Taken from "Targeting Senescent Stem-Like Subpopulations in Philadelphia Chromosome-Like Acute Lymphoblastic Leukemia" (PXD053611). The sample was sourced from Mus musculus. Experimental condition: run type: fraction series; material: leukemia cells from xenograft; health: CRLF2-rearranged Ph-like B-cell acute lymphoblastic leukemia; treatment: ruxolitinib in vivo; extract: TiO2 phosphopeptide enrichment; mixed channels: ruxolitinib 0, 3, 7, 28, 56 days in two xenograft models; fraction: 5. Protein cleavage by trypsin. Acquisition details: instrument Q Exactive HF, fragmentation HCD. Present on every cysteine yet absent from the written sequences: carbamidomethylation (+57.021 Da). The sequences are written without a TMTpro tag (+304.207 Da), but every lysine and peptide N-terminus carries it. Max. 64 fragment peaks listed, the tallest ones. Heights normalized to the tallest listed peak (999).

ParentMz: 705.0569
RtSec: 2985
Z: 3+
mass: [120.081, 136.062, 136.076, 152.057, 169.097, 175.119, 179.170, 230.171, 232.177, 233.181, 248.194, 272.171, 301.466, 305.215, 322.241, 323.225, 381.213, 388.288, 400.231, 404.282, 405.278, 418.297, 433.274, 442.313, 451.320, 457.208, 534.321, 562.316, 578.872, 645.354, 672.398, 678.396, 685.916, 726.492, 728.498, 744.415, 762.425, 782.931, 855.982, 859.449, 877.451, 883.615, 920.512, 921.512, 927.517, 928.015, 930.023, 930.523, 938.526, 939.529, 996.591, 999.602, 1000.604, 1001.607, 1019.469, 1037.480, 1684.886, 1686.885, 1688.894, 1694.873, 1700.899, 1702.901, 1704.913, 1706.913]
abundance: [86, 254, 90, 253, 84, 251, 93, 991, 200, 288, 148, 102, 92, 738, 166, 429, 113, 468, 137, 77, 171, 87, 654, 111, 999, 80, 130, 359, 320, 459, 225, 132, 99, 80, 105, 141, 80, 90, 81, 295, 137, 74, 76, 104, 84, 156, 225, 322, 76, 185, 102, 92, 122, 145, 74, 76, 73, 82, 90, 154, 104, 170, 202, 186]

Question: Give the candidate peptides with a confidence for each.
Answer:
1. QET(ph)VDCLKK (prob. 0.99)

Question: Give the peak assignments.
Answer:
| m/z | ion |
|---|---|
| 305.215 | tag ion |
| 405.278 | a1 |
| 433.274 | b1 |
| 442.313 | y2++ |
| 451.320 | y1 |
| 534.321 | a2 |
| 562.316 | b2 |
| 578.872 | y4++ |
| 645.354 | b3-H3PO4 |
| 672.398 | precursor-H3PO4+++ |
| 685.916 | y6++ |
| 744.415 | b4-H3PO4 |
| 782.931 | b8-H3PO4++ |
| 859.449 | b5-H3PO4 |
| 883.615 | y2 |

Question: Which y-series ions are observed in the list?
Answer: y1, y2, y4 and y6.

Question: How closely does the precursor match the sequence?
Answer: Computed m/z 705.0563, giving +0.8 ppm error.